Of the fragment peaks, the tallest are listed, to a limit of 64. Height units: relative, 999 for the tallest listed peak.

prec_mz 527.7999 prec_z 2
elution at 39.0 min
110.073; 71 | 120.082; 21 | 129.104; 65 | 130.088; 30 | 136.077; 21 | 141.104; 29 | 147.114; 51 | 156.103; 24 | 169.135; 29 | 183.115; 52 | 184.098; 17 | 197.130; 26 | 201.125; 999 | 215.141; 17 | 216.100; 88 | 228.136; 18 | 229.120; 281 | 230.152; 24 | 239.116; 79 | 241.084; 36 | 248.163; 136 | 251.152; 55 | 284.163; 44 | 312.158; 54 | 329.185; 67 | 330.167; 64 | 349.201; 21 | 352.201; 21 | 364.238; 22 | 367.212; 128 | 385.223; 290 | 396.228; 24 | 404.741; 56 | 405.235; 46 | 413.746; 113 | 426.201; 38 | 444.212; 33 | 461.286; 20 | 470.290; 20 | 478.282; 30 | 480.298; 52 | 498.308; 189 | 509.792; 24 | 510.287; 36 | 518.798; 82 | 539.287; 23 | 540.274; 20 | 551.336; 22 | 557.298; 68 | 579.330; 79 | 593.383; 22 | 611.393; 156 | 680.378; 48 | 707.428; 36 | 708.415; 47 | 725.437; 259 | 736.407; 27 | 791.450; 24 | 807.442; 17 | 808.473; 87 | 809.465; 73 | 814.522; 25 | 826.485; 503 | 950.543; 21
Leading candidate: DLTNLIHTK (confidence 99%)
PTMs: none
Calculated mass: 1053.5819 Da
Precursor mass error: +3.2 ppm
Explained intensity: 88%
Taxon: Homo sapiens
Measured neutral mass: 1053.585 Da
Order not fixed by the main ion series: none
Ion assignments: 110.073: Imm-H; 129.104: y1-H2O; 130.088: y1-NH3; 147.114: y1; 197.130: internal LT-H2O; 201.125: a2; 215.141: internal LT; 216.100: internal TN; 228.136: internal NL; 229.120: b2; 230.152: y2-H2O; 239.116: internal HT; 248.163: y2; 251.152: internal IH; 312.158: b3-H2O; 329.185: internal LTN; 330.167: b3; 352.201: internal IHT; 364.238: internal LIH; 367.212: y3-H2O; 385.223: y3; 404.741: y7-H2O++; 405.235: y7-NH3++; 413.746: y7++; 426.201: b4-H2O; 444.212: b4; 461.286: y8-H2O++; 470.290: y8++; 478.282: internal NLIH; 480.298: y4-H2O; 498.308: y4; 518.798: prec-H2O++; 539.287: b5-H2O; 540.274: b5-NH3; 557.298: b5; 593.383: y5-H2O; 611.393: y5; 707.428: y6-H2O; 708.415: y6-NH3; 725.437: y6; 807.442: b7; 808.473: y7-H2O; 809.465: y7-NH3; 826.485: y7

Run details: This one is from Homo sapiens. Frag. method: HCD.